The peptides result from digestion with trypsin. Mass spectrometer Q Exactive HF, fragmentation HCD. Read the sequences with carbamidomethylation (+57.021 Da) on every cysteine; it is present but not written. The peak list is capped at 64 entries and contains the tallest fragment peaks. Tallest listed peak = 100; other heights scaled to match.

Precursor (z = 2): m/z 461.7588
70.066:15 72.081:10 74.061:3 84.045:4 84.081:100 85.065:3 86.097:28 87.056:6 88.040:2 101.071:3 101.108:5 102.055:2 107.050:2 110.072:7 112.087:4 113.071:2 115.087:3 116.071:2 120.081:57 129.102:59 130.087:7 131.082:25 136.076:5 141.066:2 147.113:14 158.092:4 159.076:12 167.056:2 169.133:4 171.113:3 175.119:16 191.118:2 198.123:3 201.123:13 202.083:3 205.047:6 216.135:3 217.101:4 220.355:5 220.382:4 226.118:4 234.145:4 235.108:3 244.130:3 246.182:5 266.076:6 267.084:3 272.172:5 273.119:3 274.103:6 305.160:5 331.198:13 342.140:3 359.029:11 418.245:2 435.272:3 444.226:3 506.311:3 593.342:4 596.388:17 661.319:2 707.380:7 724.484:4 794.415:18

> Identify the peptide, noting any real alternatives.
1. KSNSALFR (confidence 99%)

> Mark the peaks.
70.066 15 ?
72.081 10 ?
74.061 3 ?
84.045 4 ?
84.081 100 immonium K-17
85.065 3 ?
86.097 28 immonium L/I
87.056 6 immonium N
88.040 2 ?
101.071 3 ?
101.108 5 a1
102.055 2 ?
107.050 2 ?
110.072 7 ?
112.087 4 immonium R-17
113.071 2 ?
115.087 3 ?
116.071 2 ?
120.081 57 immonium F
129.102 59 ?
130.087 7 ?
131.082 25 ?
136.076 5 ?
141.066 2 ?
147.113 14 ?
158.092 4 y1-17
159.076 12 ?
167.056 2 ?
169.133 4 ?
171.113 3 ?
175.119 16 y1
191.118 2 ?
198.123 3 b2-18
201.123 13 ?
202.083 3 ?
205.047 6 ?
216.135 3 b2
217.101 4 ?
220.355 5 ?
220.382 4 ?
226.118 4 ?
234.145 4 ?
235.108 3 ?
244.130 3 ?
246.182 5 ?
266.076 6 ?
267.084 3 ?
272.172 5 ?
273.119 3 internal NSA
274.103 6 ?
305.160 5 y2-17
331.198 13 ?
342.140 3 ?
359.029 11 ?
418.245 2 y3-17
435.272 3 y3
444.226 3 ?
506.311 3 y4
593.342 4 y5
596.388 17 ?
661.319 2 ?
707.380 7 y6
724.484 4 ?
794.415 18 y7